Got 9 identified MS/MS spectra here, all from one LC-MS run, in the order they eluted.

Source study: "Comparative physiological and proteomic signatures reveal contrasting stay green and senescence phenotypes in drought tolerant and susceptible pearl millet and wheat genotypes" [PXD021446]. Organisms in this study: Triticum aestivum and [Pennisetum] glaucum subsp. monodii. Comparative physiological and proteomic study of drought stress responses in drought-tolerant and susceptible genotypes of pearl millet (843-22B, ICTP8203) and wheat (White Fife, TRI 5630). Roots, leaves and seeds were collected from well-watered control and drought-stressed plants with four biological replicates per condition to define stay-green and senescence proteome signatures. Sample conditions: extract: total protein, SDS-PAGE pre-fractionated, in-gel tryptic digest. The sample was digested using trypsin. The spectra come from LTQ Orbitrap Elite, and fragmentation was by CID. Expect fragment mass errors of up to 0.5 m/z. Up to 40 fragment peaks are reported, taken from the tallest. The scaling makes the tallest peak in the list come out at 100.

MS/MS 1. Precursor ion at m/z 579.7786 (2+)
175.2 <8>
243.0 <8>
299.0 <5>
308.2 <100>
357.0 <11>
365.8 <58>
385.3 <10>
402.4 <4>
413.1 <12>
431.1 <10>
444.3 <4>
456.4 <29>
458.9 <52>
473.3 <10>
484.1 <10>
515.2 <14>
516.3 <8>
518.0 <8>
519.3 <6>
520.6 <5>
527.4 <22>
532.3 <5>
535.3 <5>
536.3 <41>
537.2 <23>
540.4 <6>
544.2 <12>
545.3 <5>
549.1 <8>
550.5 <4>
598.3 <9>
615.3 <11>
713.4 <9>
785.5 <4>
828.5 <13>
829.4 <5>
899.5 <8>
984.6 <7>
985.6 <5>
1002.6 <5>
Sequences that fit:
* (+42.01)-AEADDAAAARR 99%
Matched intensity: 67%
Measured neutral mass: 1157.543 Da
Stretches of unproven order: A1-E2, A3-D4, A9-R10
Identified fragments: y1 +R = 175.2; y3 +AR = 402.4; y4 +A = 473.3; y6^2 +AA = 308.2; y7^2 +D = 365.8; y9^2 +AD = 458.9; b2 +(+42.01)-AE = 243.0; b10 = 984.6; y3-NH3 = 385.3; y4-NH3 = 456.4; y5-NH3 = 527.4; y6-NH3 = 598.3; y7-NH3 = 713.4; y7-H2O^2 = 357.0; y9-NH3 = 899.5; b5 or y5 = 544.2; y6 or b6 = 615.3; b9 or y8-NH3 = 828.5; b10 isotope = 985.6

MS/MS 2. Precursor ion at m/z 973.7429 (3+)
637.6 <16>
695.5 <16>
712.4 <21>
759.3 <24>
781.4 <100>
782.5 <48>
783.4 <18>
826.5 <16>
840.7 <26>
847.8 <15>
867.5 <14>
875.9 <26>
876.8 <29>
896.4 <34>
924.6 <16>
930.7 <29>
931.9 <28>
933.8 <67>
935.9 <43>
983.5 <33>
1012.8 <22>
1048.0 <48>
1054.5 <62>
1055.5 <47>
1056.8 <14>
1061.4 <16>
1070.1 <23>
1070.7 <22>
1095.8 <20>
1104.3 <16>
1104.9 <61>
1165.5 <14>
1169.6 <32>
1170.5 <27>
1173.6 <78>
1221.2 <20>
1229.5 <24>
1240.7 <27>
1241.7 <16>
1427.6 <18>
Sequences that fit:
* DGSSDIHNYQRDQYADASDGGSNYQR 90%
Matched intensity: 60%
Measured neutral mass: 2918.207 Da
Stretches of unproven order: D1-D5, I6-H7, Y9-R11, D12-Q13, G20-R26
Identified fragments: y7 = 781.4; y8 +D = 896.4; y9 +S = 983.5; y10 +A = 1054.5; y11 +D = 1169.6; y12 +A = 1240.7; y19^2 = 1104.9; y21^2 +IH = 1229.5; b7 = 712.4; b8 +N = 826.5; b11^2 +YQR = 637.6; b13^2 +DQ = 759.3; b14^2 +Y = 840.7; b15^2 +A = 875.9; b16^2 +D = 933.8; b18^2 +AS = 1012.8; b19^2 +D = 1070.1; b16-H2O^2 = 924.6; y7 isotope = 782.5; y10 isotope = 1055.5; y12 isotope = 1241.7

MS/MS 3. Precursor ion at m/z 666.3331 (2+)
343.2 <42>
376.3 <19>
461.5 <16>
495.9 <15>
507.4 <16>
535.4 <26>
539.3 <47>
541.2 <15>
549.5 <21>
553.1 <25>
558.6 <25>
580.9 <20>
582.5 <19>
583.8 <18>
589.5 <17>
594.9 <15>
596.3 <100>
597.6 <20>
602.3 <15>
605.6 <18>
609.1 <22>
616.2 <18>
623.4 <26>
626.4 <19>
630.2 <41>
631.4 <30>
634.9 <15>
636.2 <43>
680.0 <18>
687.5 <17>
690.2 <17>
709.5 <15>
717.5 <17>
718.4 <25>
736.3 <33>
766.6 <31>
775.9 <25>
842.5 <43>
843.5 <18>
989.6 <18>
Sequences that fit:
* SFSDEGLGPVPAR 99%
Matched intensity: 33%
Measured neutral mass: 1330.652 Da
Stretches of unproven order: S1-F2, S3-E5, P9-V10, P11-R13
Identified fragments: y3 +PAR = 343.2; y5 +PV = 539.3; y6 +G = 596.3; y7 +L = 709.5; y8 +G = 766.6; y11^2 +SDE = 549.5; b7 = 736.3; b10 +GPV = 989.6; b7-H2O = 718.4

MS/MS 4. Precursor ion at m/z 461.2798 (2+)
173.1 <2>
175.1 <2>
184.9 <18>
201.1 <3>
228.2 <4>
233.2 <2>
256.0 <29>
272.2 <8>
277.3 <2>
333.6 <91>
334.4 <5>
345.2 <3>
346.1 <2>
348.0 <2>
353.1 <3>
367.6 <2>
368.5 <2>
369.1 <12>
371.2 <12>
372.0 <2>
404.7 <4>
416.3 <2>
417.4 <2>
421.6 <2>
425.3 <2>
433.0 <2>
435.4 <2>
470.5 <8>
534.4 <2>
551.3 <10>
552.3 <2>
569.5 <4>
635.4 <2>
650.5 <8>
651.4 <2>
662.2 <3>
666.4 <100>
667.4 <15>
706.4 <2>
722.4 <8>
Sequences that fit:
* (+42.01)-AAAPVVVPR 99%
Matched intensity: 83%
Measured neutral mass: 920.545 Da
Stretches of unproven order: A1-A2
Identified fragments: y1 +R = 175.1; y2 +P = 272.2; y3 +V = 371.2; y4 +V = 470.5; y5 +V = 569.5; y6 +P = 666.4; y6^2 = 333.6; y7^2 +A = 369.1; b2 +(+42.01)-AA = 184.9; b3 +A = 256.0; b6 +PVV = 551.3; b7 +V = 650.5; a3 = 228.2; b7 isotope = 651.4; y6 isotope = 667.4

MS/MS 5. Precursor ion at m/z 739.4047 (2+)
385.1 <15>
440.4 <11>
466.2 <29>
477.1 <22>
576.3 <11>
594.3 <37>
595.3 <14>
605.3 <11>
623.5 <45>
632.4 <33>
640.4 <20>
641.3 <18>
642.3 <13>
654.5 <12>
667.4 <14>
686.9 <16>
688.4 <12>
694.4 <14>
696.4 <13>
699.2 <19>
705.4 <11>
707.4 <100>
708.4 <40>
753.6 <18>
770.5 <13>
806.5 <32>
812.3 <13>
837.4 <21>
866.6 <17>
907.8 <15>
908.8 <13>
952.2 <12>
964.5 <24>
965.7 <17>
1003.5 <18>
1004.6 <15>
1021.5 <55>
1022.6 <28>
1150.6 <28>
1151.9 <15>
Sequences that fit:
* TLLEGGTVLQYGAR 99%
Matched intensity: 56%
Measured neutral mass: 1476.795 Da
Stretches of unproven order: T1-L2, G6-T7, Y11-R14
Identified fragments: y4 = 466.2; y5 +Q = 594.3; y6 +L = 707.4; y7 +V = 806.5; y9 +GT = 964.5; y10 +G = 1021.5; y11 +E = 1150.6; y12^2 +L = 632.4; y10-H2O = 1003.5; y12-H2O^2 = 623.5; y5 isotope = 595.3; y6 isotope = 708.4; y10-H2O isotope = 1004.6; y10 isotope = 1022.6

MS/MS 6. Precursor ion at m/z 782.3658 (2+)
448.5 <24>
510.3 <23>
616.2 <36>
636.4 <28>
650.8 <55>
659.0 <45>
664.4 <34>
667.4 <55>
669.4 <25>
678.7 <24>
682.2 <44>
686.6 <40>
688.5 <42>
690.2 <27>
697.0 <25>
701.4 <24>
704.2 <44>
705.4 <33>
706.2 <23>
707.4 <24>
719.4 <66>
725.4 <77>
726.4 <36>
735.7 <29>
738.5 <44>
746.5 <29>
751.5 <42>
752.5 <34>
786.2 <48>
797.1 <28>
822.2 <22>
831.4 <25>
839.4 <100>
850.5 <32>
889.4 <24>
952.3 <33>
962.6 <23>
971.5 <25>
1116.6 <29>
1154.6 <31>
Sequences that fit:
* VFYSDLNGFQMSR 90%
Matched intensity: 21%
Measured neutral mass: 1562.717 Da
Stretches of unproven order: V1-Y3, S4-D5, G8-R13
Identified fragments: y6 = 725.4; y7 +N = 839.4; y8 +L = 952.3; y10 +SD = 1154.6; b6-H2O or y6-H2O = 707.4; y6 isotope = 726.4

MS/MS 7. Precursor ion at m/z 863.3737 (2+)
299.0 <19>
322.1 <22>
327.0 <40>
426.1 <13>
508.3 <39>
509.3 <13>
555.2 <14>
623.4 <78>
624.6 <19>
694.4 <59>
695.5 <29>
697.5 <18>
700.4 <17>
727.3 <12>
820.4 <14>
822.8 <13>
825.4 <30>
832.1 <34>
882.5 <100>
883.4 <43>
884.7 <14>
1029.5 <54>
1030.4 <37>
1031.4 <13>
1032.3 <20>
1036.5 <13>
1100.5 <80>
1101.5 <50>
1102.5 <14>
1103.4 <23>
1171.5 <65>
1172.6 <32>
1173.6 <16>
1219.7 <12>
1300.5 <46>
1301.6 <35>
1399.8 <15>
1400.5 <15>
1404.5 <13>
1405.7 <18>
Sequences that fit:
* YYVEAAM(+15.99)GMADWFR 99%
Matched intensity: 85%
Measured neutral mass: 1724.733 Da
Stretches of unproven order: F13-R14
Identified fragments: y2 +FR = 322.1; y3 +W = 508.3; y4 +D = 623.4; y5 +A = 694.4; y6 +M = 825.4; y7 +G = 882.5; y8 +M(+15.99) = 1029.5; y9 +A = 1100.5; y10 +A = 1171.5; y11 +E = 1300.5; y12 +V = 1399.8; y12^2 = 700.4; b2 +YY = 327.0; b3 +V = 426.1; b4 +E = 555.2; b6 +AA = 697.5; b9 +M(+15.99)GM = 1032.3; b10 +A = 1103.4; b12 +DW = 1404.5; a2 = 299.0; y3 isotope = 509.3; y4 isotope = 624.6; y5 isotope = 695.5; y7 isotope = 883.4; y8 isotope = 1030.4; y9 isotope = 1101.5; y10 isotope = 1172.6; y11 isotope = 1301.6

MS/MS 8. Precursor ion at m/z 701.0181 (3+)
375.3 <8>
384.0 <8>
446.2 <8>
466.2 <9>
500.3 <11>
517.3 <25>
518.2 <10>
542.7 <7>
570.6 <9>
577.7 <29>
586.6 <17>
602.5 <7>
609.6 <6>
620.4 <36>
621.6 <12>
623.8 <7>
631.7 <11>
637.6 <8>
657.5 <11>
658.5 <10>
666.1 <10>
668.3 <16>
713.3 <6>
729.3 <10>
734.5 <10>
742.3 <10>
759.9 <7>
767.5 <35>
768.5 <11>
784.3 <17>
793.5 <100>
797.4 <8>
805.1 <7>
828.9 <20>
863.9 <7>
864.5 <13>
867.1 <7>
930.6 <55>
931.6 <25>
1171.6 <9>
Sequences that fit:
* FNIAAPGADQSVYFPFTQK 90%
Matched intensity: 46%
Measured neutral mass: 2100.032 Da
Stretches of unproven order: F1-I3, P6-A8, D9-V12, P15-K19
Identified fragments: y5 = 620.4; y6 +F = 767.5; y7 +Y = 930.6; y15^2 = 828.9; b3 +FNI = 375.3; b4 +A = 446.2; b5 +A = 517.3; b8 +PGA = 742.3; b12 = 1171.6; b12^2 = 586.6; b5-NH3 = 500.3; b5 isotope = 518.2; y5 isotope = 621.6; y6 isotope = 768.5; y7 isotope = 931.6

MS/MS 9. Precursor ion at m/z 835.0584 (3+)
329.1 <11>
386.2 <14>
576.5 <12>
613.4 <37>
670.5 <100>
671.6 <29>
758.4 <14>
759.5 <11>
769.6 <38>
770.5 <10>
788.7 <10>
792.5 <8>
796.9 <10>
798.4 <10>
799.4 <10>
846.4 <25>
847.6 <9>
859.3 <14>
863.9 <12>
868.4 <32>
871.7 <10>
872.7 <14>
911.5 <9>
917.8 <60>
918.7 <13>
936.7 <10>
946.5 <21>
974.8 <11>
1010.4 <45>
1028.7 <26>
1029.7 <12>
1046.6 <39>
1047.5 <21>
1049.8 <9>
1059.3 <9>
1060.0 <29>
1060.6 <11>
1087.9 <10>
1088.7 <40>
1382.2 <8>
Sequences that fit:
* (+42.01)-AYVDHAFSITDEDDLVGGAVGGPR 90%
Matched intensity: 56%
Measured neutral mass: 2502.153 Da
Stretches of unproven order: A1-F7, S8-I9, T10-L15, G22-R24
Identified fragments: y3 +GPR = 329.1; y4 +G = 386.2; y7 +GAV = 613.4; y8 +G = 670.5; y9 +V = 769.6; b7 = 846.4; b9 +SI = 1046.6; b16^2 = 917.8; b18^2 +GG = 974.8; b19^2 +A = 1010.4; b21^2 +VG = 1087.9; y8 isotope = 671.6; y9 isotope = 770.5; b7 isotope = 847.6; b9 isotope = 1047.5